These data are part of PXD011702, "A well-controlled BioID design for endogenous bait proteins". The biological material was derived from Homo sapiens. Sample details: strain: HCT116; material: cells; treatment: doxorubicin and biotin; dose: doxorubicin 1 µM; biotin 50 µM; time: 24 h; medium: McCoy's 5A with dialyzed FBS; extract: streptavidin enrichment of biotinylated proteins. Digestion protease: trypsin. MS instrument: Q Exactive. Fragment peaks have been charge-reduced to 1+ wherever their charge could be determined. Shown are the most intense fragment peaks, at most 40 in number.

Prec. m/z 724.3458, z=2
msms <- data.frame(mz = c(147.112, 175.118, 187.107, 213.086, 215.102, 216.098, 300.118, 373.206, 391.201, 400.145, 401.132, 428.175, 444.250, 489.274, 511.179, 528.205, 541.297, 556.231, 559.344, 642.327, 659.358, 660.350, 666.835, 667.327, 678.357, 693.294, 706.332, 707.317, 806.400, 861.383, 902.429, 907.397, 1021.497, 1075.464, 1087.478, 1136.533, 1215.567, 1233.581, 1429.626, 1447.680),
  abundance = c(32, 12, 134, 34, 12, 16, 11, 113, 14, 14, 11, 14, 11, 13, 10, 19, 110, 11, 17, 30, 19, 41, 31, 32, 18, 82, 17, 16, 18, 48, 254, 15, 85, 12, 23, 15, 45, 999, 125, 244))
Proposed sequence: DVPDSQQHPAPEK
Confidence: very strong, 99%
Other possibilities: none in contention
Elemental formula: C61H94N18O23
Error: +2.2 ppm
Intensity explained: 76%
Bonds covered: 10 of 12
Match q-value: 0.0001
Source protein: Bromodomain-containing protein 4 (BRD4, O60885)
Location: 334-346
Taxon: Homo sapiens
Residues the ladder does not order: S5-Q6, P11-E12
Fragment assignments:
147.11 y1
187.11 a2
213.09 internal PD
215.10 b2
216.10 internal SQ
300.12 internal PDS
373.21 y3
428.18 internal PDSQ
444.25 y4
541.30 y5
556.23 internal PDSQQ
660.35 y6-H2O
666.84 y12++
678.36 y6
693.29 internal PDSQQH
806.40 y7
907.40 b8
1021.50 y9
1075.46 b10
1136.53 y10
1215.57 y11-H2O
1233.58 y11
1447.68 p